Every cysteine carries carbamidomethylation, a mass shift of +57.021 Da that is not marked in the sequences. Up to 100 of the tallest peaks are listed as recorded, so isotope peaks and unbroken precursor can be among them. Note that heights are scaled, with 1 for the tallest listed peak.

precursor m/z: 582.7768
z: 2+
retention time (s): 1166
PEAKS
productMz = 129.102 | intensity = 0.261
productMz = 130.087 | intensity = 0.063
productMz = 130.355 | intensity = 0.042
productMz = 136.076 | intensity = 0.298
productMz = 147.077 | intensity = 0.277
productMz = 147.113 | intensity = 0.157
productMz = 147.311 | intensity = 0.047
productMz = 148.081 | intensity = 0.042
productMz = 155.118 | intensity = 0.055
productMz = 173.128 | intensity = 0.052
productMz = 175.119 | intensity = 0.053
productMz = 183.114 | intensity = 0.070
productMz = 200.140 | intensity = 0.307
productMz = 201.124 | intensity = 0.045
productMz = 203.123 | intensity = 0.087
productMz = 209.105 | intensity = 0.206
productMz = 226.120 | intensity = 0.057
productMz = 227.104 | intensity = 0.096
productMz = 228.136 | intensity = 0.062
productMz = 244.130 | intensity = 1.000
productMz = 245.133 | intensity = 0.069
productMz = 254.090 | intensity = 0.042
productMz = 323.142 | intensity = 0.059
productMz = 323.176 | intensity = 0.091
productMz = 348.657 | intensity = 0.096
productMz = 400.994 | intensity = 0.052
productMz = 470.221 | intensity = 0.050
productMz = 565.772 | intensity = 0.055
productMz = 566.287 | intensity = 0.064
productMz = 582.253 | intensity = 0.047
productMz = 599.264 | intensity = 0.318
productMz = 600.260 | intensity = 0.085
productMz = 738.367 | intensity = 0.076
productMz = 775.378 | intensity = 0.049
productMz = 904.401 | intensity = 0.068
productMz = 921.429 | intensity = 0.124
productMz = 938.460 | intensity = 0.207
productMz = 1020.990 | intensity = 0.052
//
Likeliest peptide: AHNFEPPQPQ, probability 0.99
Share of listed intensity explained: 52%; Neutral mass: 1163.539 Da; Peptide ends: one end was not made by the enzyme
Marked peaks: 244.130 = y2, 599.264 = b5, 147.077 = y1, 209.105 = b2, 921.429 = b8, 227.104 = y2-NH3, 348.657 = b6++, 245.133 = y2 13C, 904.401 = b8-NH3, 566.287 = y5, 323.142 = b3, 226.120 = y2-H2O, 470.221 = b4, 148.081 = y1 13C

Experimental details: Sample conditions: organism: Plasmodium falciparum; strain: NF54; extract: streptavidin pull-down of biotinylated proteins; method: nanoLC-MS/MS Orbitrap Exploris 480 DDA positive mode. The digest was prepared with trypsin. Acquired with HCD fragmentation.